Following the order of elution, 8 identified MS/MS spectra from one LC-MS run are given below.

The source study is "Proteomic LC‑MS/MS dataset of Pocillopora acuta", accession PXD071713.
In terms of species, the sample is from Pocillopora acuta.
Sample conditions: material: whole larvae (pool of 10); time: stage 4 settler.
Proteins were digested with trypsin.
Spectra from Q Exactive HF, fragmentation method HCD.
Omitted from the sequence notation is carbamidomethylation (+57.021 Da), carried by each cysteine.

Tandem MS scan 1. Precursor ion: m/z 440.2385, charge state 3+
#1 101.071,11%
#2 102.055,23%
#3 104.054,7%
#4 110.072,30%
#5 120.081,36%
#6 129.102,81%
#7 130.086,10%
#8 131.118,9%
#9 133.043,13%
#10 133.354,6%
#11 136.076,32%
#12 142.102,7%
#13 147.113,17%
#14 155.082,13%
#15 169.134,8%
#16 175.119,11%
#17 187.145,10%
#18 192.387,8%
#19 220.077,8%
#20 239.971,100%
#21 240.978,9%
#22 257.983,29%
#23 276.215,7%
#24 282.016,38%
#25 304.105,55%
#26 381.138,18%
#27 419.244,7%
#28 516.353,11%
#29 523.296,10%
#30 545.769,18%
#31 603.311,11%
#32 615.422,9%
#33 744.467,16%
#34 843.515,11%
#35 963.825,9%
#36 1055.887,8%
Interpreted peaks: y1 +K = 147.113, y4 +QLK = 516.353, y5 +V = 615.422, y6 +E = 744.467, y7 +V = 843.515, y9²⁺ +SD = 523.296, y10²⁺ +C = 603.311, y1-H2O = 129.102, y1-NH3 = 130.086, imm. Q = 101.071, imm. E = 102.055, imm. C(cam) = 133.043
Likeliest peptide: ICSDVEVQLKK
Estimated confidence: 0.90
Modifications: only the fixed ones
Monoisotopic mass: 1317.6962 Da
Precursor mass error: -1.9 ppm
Order not fixed by the main ion series: S3-D4, Q8-K10

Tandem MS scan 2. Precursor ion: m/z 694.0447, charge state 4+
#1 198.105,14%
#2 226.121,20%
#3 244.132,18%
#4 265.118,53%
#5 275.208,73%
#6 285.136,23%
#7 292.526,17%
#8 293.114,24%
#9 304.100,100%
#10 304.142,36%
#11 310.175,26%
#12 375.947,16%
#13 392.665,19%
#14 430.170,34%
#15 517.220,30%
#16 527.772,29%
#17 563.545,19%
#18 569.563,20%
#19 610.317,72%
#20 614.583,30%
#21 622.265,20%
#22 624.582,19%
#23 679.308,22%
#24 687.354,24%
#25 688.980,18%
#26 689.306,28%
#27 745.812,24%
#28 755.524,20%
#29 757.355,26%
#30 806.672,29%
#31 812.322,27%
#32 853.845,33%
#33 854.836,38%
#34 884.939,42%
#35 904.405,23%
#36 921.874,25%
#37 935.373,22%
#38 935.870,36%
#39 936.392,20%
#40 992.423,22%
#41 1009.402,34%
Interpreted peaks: y2 +KK = 275.208, y5 +YGD = 610.317, y6 +M(ox) = 757.355, y12²⁺ = 745.812, b2 +YE = 293.114, b3 +H = 430.170, b8 = 992.423, b14²⁺ = 853.845, b14³⁺ = 569.563, b15²⁺ +Y = 935.373, y11-H2O²⁺ = 679.308, a2 = 265.118, b15²⁺+i = 935.870
Likeliest peptide: YEHFDKGDYQDHGNYFM(ox)YGDKK
Estimated confidence: 0.90
Modifications: oxidation on M17
Monoisotopic mass: 2772.1551 Da
Precursor mass error: -1.9 ppm
Order not fixed by the main ion series: Y1-E2, F4-D8, Y9-Q10, D11-N14, Y18-D20

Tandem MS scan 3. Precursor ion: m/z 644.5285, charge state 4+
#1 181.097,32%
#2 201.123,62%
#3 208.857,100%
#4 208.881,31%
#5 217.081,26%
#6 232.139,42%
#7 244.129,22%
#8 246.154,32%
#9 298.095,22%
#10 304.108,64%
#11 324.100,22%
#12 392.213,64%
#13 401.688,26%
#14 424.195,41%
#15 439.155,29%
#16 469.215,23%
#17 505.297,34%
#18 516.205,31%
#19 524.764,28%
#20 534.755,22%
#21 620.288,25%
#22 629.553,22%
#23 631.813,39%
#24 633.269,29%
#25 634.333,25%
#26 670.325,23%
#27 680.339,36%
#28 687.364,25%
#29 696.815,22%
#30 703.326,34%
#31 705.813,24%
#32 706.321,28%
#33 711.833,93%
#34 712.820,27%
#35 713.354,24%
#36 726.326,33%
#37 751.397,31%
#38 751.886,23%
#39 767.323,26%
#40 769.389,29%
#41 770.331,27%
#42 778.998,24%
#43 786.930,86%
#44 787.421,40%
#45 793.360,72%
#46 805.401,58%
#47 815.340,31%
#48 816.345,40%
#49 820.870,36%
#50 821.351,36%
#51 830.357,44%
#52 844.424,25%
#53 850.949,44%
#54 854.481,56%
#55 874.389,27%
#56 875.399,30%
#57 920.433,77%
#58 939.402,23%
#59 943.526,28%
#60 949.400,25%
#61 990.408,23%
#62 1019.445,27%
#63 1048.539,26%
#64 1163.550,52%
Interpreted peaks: y4 = 392.213, y5 +I = 505.297, y6 +E = 634.333, y8 +GN = 805.401, y9 +D = 920.433, y10 +K = 1048.539, y10²⁺ = 524.764, y11 +D = 1163.550, y12²⁺ +V = 631.813, y13²⁺ +C = 711.833, y14²⁺ +Y = 793.360, y21³⁺ = 821.351, b7 = 830.357, b8 +C = 990.408, y13-NH3²⁺ = 703.326
Likeliest peptide: IQCHGSFCYCVDKDGNEISGTK
Estimated confidence: 0.99
Modifications: only the fixed ones
Monoisotopic mass: 2574.0937 Da
Precursor mass error: -3.4 ppm
Order not fixed by the main ion series: Q2-F7, G15-N16, S19-K22

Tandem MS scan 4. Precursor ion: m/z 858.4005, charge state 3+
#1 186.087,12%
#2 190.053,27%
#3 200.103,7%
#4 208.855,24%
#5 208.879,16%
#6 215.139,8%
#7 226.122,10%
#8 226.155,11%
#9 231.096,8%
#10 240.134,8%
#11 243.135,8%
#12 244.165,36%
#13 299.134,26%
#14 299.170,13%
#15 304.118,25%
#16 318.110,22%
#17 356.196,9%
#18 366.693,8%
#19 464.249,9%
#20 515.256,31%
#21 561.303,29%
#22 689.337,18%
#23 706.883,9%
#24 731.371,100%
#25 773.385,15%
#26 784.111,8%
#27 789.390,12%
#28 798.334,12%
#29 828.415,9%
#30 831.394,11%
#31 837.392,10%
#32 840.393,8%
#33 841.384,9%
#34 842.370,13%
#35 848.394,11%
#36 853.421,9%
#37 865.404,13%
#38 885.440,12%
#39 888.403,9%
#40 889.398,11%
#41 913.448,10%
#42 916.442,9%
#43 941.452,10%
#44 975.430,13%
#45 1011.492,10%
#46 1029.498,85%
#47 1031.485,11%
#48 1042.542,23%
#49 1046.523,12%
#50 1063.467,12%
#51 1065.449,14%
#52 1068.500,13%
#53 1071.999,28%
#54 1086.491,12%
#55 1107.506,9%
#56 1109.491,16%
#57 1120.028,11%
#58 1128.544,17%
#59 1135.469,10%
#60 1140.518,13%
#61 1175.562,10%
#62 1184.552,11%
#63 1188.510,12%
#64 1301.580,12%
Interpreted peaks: y6 = 689.337, y9 +PQK = 1042.542, y15²⁺ = 885.440, y18²⁺ +DEE = 1071.999, y19²⁺ +L = 1128.544, b1 +(ac)-M(ox) = 190.053, b2 +Q = 318.110, y8-H2O²⁺ = 464.249, y16-NH3²⁺ = 941.452, y19-NH3²⁺ = 1120.028
Likeliest peptide: (ac)-M(ox)QLDEEDIENQKPQKPCSGLR
Estimated confidence: 0.90
Modifications: acetylation on the N-terminus and oxidation on M1
Monoisotopic mass: 2572.1898 Da
Precursor mass error: -3.9 ppm
Order not fixed by the main ion series: D4-E6, D7-K12, P13-K15, P16-R21

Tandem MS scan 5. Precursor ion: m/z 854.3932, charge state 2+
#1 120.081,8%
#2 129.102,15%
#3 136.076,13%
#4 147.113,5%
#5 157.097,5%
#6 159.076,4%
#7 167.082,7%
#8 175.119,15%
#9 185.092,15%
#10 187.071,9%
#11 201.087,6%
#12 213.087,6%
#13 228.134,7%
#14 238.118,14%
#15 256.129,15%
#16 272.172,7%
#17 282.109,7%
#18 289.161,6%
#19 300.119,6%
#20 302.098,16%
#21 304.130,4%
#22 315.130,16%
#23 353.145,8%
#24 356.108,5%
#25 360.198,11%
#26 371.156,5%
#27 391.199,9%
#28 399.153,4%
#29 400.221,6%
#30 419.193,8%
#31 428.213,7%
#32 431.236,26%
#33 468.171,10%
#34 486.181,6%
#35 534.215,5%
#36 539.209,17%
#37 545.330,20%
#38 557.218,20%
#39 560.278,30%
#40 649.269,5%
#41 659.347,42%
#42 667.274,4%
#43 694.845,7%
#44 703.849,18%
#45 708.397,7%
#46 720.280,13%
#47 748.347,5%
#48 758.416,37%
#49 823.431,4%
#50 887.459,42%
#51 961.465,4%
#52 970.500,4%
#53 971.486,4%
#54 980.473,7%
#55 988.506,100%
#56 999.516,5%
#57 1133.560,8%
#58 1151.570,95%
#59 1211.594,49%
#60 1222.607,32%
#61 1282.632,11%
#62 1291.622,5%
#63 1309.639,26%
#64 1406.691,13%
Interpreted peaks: y1 +R = 175.119, y2 +N = 289.161, y3 +A = 360.198, y4 +A = 431.236, y5 +E = 560.278, y6 +V = 659.347, y7 +V = 758.416, y8 +E = 887.459, y9 +T = 988.506, y10 +Y = 1151.570, y11 +A = 1222.607, y12 +S = 1309.639, y13 +P = 1406.691, y13²⁺ = 703.849, b2 +AD = 187.071, b3 +D = 302.098, b4 +P = 399.153, b5 +S = 486.181, b6 +A = 557.218, b7 +Y = 720.280, y9-H2O = 970.500, y9-NH3 = 971.486, y10-H2O = 1133.560, y12-H2O = 1291.622, y13-H2O²⁺ = 694.845, b5-H2O = 468.171, b6-H2O = 539.209, a2 = 159.076, a4 = 371.156, int PS-CO = 157.097, int PS-H2O = 167.082, int PS = 185.092, int EA = 201.087, int DP = 213.087, int PSA-H2O = 238.118, int PSA = 256.129, int DPS-H2O = 282.109, int DPS = 300.119, int PSAY = 419.193, imm. Y = 136.076
Likeliest peptide: ADDPSAYTEVVEAANR
Estimated confidence: 0.99
Modifications: none
Monoisotopic mass: 1706.7748 Da
Precursor mass error: -1.7 ppm
Order not fixed by the main ion series: A1-D2

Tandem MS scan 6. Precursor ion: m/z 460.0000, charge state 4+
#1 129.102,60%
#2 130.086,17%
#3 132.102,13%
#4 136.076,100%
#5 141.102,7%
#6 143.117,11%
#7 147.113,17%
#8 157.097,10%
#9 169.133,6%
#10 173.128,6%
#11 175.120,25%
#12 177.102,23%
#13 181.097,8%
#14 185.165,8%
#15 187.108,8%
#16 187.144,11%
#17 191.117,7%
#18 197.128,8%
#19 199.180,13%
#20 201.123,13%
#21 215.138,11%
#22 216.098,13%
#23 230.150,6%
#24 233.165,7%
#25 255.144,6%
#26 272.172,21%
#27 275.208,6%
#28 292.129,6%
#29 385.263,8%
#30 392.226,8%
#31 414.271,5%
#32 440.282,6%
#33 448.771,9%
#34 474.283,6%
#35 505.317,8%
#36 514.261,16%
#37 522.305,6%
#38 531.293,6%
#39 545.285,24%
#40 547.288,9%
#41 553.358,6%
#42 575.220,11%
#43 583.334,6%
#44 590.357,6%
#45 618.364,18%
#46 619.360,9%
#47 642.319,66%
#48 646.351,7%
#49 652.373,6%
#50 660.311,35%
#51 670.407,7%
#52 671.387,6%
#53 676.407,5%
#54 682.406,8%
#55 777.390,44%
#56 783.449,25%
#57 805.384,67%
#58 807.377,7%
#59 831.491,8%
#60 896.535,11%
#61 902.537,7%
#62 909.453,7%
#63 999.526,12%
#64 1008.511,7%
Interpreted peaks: y1 +R = 175.120, y4 +IHK = 553.358, y5 +E = 682.406, y6 +T = 783.449, y6²⁺ = 392.226, y7 +I = 896.535, y7²⁺ = 448.771, y8²⁺ +I = 505.317, b5 = 575.220
Likeliest peptide: CNSVNPGVIITEIHKR
Estimated confidence: 0.90
Modifications: only the fixed ones
Monoisotopic mass: 1835.9676 Da
Precursor mass error: +1.8 ppm
Order not fixed by the main ion series: C1-N5, P6-V8, I13-K15

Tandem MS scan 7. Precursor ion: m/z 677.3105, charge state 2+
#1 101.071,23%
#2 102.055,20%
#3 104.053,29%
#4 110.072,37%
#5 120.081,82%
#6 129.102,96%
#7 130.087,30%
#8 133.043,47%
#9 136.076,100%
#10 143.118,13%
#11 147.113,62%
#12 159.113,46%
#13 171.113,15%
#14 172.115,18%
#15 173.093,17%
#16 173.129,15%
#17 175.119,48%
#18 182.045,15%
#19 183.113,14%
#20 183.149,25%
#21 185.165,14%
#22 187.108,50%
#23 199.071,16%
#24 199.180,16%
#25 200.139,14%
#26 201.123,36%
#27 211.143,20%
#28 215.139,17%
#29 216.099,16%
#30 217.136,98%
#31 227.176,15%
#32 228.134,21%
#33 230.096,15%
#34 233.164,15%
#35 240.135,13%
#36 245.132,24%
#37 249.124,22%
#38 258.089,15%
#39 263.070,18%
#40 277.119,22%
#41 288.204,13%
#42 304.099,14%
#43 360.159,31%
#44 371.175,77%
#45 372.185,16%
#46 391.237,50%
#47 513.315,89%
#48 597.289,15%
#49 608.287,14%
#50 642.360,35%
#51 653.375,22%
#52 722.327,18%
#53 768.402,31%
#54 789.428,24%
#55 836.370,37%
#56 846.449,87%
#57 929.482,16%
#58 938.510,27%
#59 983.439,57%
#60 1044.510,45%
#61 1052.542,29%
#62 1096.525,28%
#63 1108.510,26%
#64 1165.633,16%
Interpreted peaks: y1 +K = 147.113, y3 +PF = 391.237, y5 +GC = 608.287, y6 +N = 722.327, y7 +N = 836.370, y8 +F = 983.439, y9 +L = 1096.525, y10²⁺ +P = 597.289, b2 +CP = 258.089, b3 +L = 371.175, y1-H2O = 129.102, y1-NH3 = 130.087, a1 = 133.043, a2 = 230.096, imm. F = 120.081
Likeliest peptide: CPLFNNGCPFK
Estimated confidence: 0.99
Modifications: only the fixed ones
Monoisotopic mass: 1352.6006 Da
Precursor mass error: +4.3 ppm
Order not fixed by the main ion series: G7-C8, P9-F10
Looks chimeric with: SVLNGLDVEHIR (2+), giving y1 = 175.119, b2 = 187.108, y2 = 288.204, y5 = 653.375, y6 = 768.402, y8 = 938.510, y9 = 1052.542, y10 = 1165.633

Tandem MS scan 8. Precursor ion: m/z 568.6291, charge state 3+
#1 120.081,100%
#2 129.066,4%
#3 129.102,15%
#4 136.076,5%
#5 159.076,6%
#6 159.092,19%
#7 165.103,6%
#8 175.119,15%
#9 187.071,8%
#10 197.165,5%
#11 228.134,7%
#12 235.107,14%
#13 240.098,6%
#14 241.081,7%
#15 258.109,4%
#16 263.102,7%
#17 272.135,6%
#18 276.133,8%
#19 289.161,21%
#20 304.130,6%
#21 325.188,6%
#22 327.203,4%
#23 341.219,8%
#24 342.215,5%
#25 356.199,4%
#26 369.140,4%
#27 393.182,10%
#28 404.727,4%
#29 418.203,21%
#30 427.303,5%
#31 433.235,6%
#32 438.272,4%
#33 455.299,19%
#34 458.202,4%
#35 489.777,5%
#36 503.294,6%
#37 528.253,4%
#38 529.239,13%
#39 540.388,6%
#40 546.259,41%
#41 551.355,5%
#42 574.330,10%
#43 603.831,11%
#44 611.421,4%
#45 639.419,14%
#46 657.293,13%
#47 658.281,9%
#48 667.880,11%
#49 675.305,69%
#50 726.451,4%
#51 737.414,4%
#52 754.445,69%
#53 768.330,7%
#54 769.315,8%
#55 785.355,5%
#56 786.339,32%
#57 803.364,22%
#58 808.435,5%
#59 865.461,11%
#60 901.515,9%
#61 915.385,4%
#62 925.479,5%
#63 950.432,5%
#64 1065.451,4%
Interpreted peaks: y1 +R = 175.119, y2 +N = 289.161, y3 +E = 418.203, y4 +Q = 546.259, y5 +E = 675.305, y6 +Q = 803.364, y7 +F = 950.432, y8 +D = 1065.451, b3 +KVN = 342.215, b4 +L = 455.299, b6 +LA = 639.419, b7 +D = 754.445, b8 +F = 901.515, y2-NH3 = 272.135, y4-H2O = 528.253, y4-NH3 = 529.239, y5-H2O = 657.293, y5-NH3 = 658.281, y6-H2O = 785.355, y6-NH3 = 786.339, y6-H2O²⁺ = 393.182, b3-NH3 = 325.188, b4-NH3 = 438.272, b5-NH3 = 551.355, b7-NH3 = 737.414, a4 = 427.303, a6 = 611.421, a7 = 726.451, int AD-CO = 159.076, int AD = 187.071, int NL = 228.134, int DF-CO = 235.107, int QE-H2O = 240.098, int QE = 258.109, int DF = 263.102, int FQ = 276.133, int VNL = 327.203, int NLL = 341.219, imm. F = 120.081
Likeliest peptide: KVNLLADFQEQENR
Estimated confidence: 0.90
Could also be: KVNILADFQEQENR (confidence 0.10)
The sequence fits with Ile and with Leu.
Modifications: none
Monoisotopic mass: 1702.8638 Da
Precursor mass error: +1.0 ppm
Order not fixed by the main ion series: K1-N3, L5-A6